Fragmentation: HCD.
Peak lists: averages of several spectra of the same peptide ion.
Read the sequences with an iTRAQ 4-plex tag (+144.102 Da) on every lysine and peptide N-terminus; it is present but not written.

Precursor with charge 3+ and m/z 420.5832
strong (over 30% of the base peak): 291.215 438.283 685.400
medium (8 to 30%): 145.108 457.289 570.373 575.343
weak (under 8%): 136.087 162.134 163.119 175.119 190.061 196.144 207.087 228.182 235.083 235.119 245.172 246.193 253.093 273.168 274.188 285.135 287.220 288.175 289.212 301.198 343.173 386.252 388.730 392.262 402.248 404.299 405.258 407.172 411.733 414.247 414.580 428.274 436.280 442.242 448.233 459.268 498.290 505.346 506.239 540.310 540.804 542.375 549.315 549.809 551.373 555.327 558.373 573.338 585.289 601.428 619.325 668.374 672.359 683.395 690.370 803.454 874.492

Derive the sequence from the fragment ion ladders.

At charge 3+, a precursor m/z of 420.5832 gives a neutral mass of 1258.728 Da.

y series | from C-terminus | start H2O + H+ (19.018):
y1 291.215: +272.197 = K(+144.10)
y2 438.283: +147.068 = F
y3 575.343: +137.060 = H
y4 690.370: +115.027 = D
y5 803.454: +113.084 = L/I
y6 874.492: +71.038 = A
From the final y ion to the whole peptide (MH+): 385.24 = maybe L/I + Q, after taking off the terminal +144.10; order not shown

From the N-terminus, the b series, with one proton (1.007) as its origin:
b1 273.168: +272.161 = Q with the terminal +144.10
b2 386.252: +113.084 = L/I
b3 457.289: +71.037 = A
b4 570.373: +113.084 = L/I
b5 685.400: +115.027 = D
Gap from the last b ion to MH+ - H2O: 556.32 = a gap of unknown composition

The peptide matched here is QLALDHFK; its mass is calculated as 1258.728 Da. These steps cannot tell L from I.

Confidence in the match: 99%
Peak annotations: 438.283 = y2, 291.215 = y1, 685.400 = b5, 457.289 = b3, 145.108 = whole tag, 575.343 = y3, 570.373 = b4, 386.252 = b2, 273.168 = b1, 668.374 = b5-17, 414.580 = p-18^3+, 690.370 = y4, 253.093 = DH internal, 411.733 = b6^2+, 285.135 = HF internal, 288.175 = y3^2+, 274.188 = y1-17, 874.492 = y6, 542.375 = a4, 672.359 = y4-18, 803.454 = y5, 245.172 = a1